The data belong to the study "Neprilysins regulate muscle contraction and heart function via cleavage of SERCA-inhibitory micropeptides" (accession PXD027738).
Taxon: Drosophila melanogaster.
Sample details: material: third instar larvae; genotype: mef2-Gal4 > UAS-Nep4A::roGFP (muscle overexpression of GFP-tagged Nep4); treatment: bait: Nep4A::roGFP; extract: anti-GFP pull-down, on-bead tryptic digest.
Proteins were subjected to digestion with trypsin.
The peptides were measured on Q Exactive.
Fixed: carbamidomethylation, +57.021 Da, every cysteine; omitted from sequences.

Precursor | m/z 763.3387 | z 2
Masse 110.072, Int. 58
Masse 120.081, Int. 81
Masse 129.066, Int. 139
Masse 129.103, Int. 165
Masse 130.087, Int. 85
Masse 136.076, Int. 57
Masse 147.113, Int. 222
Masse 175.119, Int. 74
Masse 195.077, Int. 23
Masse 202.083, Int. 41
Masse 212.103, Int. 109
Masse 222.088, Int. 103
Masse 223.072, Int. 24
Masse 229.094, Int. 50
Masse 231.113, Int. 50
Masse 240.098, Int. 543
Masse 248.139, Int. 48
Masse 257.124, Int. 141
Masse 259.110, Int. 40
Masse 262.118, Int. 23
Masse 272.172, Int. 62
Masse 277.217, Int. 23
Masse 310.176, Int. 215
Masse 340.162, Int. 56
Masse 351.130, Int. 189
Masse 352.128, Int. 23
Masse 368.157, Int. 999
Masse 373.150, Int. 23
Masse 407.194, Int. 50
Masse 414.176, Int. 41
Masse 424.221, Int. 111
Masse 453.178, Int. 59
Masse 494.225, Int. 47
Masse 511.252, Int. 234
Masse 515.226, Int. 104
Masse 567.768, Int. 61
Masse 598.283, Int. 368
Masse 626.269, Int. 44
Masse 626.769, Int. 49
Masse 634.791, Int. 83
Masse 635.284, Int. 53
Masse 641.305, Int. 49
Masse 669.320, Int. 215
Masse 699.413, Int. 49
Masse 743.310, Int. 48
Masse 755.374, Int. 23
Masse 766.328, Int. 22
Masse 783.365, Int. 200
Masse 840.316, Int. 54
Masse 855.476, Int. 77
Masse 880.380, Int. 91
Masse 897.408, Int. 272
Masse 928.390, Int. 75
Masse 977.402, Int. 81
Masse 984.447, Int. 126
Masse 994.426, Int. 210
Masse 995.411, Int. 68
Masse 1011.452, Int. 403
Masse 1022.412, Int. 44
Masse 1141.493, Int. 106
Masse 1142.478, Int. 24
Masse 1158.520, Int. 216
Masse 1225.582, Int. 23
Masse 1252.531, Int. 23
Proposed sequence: (pyro)-QQQFNNNASSNYK (confidence 99%)
Calculated mass: 1524.6593 Da
Mass error: +2.3 ppm
Backbone bonds with an ion: 11 of 12
From protein: LD07162p (vig, Q9V426)
Taxon: Drosophila melanogaster
Observed mass: 1524.663 Da
Peak identities: y(1)+ at 147.113 | y(2)+ at 310.176 | y(3)+ at 424.221 | y(4)+ at 511.252 | y(5)+ at 598.283 | y(6)+ at 669.320 | y(7)+ at 783.365 | y(8)+ at 897.408 | y(9)+ at 1011.452 | y(10)+ at 1158.520 | b(2)+ at 240.098 | b(3)+ at 368.157 | b(4)+ at 515.226 | b(6)+ at 743.310 | b(8)+ at 928.390 | y(1)-H2O+ at 129.103 | y(1)-NH3+ at 130.087 | y(3)-NH3+ at 407.194 | y(4)-NH3+ at 494.225 | y(8)-NH3+ at 880.380 | y(9)-NH3+ at 994.426 | y(10)-NH3+ at 1141.493 | y(11)-H2O++ at 634.791 | y(11)-NH3++ at 635.284 | b(2)-H2O+ at 222.088 | b(2)-NH3+ at 223.072 | b(3)-NH3+ at 351.130 | a(2)+ at 212.103 | a(3)+ at 340.162 | internal SN at 202.083 | internal NN at 229.094 | internal QQ at 257.124 | internal FN at 262.118 | internal NNNA at 414.176 | imm. F at 120.081 | imm. Y at 136.076